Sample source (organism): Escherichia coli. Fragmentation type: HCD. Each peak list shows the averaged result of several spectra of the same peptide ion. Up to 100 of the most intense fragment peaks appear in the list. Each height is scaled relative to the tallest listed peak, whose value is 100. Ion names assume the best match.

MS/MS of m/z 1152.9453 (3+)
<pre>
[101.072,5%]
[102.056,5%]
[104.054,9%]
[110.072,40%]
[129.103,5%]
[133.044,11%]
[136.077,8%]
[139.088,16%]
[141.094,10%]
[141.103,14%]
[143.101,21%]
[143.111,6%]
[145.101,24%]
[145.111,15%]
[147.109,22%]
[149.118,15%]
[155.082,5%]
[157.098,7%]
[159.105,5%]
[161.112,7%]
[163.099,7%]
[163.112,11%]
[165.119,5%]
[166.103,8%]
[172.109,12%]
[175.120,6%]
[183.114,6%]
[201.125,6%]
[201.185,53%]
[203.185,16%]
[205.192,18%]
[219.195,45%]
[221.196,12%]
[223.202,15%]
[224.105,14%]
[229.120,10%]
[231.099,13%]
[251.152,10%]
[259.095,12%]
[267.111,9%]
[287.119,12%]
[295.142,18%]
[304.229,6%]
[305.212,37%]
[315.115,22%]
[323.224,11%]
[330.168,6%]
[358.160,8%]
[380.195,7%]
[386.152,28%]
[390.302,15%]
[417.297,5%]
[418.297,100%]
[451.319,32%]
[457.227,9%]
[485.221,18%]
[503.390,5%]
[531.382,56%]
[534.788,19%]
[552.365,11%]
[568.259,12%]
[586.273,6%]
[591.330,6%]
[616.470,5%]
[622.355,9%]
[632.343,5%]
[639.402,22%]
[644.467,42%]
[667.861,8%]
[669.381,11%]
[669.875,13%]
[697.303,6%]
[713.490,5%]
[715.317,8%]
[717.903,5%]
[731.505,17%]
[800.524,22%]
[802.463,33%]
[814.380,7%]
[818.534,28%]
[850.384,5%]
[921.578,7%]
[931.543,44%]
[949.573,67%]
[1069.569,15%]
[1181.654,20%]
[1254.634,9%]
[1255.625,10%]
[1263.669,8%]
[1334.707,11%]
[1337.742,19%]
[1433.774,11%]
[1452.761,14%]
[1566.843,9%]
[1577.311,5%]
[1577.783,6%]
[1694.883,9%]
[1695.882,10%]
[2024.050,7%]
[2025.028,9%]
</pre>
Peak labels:
102.056 imm E
104.054 imm M
110.072 imm H
129.103 internal GV-CO
133.044 imm C(cam)
136.077 imm Y
155.082 internal PG
157.098 internal GV
183.114 internal LS-H2O
201.125 internal LS
229.120 internal EV
231.099 internal TE
251.152 internal LH
267.111 internal HE
305.212 intact tag
315.115 internal PGC(cam)
330.168 internal VTE
358.160 internal EVE
380.195 internal LHE
386.152 internal PGC(cam)A
390.302 a1
418.297 b1
451.319 y1
457.227 internal VEID
485.221 internal PGC(cam)AV
503.390 a2
531.382 b2
534.788 y6++
552.365 y2
586.273 internal PGC(cam)AVT
591.330 y7++
616.470 a3
632.343 y8-NH3++
639.402 y3
644.467 b3
669.381 y9++
669.875 y9++ isotope
713.490 b4-H2O
731.505 b4
800.524 b5-H2O
802.463 y4
818.534 b5
921.578 a6
931.543 b6-H2O
949.573 b6
1181.654 y7
1254.634 y20++
1263.669 b9
1334.707 b10
1337.742 y9
1433.774 b11
1452.761 y10
1694.883 y12
1695.882 y12 isotope
2024.050 y15
2025.028 y15 isotope
Rank 1: (itraq8)-ILLSSMPGC(cam)AVTEVEIDGVLHEYSTK(itraq8), probability 99%
Modifications: an iTRAQ 8-plex tag on the N-terminus, carbamidomethylation on C9 and an iTRAQ 8-plex tag on K26 | Formula: C138[13C]14H250N36[15N]2O48S2 | Calculated mass: 3455.8142 Da | Protein: DNA-directed RNA polymerase subunit alpha (rpoA, P0A7Z4) | Protein positions: 46-71 | Species: Escherichia coli | Order not fixed by the main ion series: P7-C9, T12-V14, E15-I16, G18-V19, H21-E22